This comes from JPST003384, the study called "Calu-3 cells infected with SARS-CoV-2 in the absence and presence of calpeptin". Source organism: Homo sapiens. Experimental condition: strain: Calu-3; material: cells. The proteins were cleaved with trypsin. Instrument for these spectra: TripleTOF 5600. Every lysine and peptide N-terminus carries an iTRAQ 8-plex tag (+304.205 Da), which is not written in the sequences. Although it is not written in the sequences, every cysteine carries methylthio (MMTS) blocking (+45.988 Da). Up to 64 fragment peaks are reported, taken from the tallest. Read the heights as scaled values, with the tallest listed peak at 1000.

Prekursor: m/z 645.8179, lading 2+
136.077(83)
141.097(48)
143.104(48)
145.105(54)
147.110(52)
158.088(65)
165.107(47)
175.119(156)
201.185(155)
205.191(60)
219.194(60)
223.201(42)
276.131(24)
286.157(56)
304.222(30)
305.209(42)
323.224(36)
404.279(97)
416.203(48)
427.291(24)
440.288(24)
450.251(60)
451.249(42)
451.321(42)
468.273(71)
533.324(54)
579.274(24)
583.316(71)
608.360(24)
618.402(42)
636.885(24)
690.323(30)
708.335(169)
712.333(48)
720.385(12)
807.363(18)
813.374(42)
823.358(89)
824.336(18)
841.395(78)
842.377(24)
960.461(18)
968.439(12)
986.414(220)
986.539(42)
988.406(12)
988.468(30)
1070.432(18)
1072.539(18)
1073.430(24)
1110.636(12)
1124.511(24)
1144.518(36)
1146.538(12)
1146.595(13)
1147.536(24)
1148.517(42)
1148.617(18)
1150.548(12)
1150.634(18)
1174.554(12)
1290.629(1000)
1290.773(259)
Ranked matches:
1. YDEEFQR, 99%
Elemental formula: C50[13C]7H83N14[15N]O19; Calculated mass: 1289.6195 Da; Matched intensity: 45%; Taxon: Homo sapiens; Observed mass: 1289.621 Da
Peak annotations: immonium Y 136.08; y1 175.12; a1 440.29; y3 450.25; b1 468.27; y5-H2O 690.32; y5 708.34; b3 712.33; y6 823.36; b4 841.40; a5 960.46; b5 988.47; p 1290.63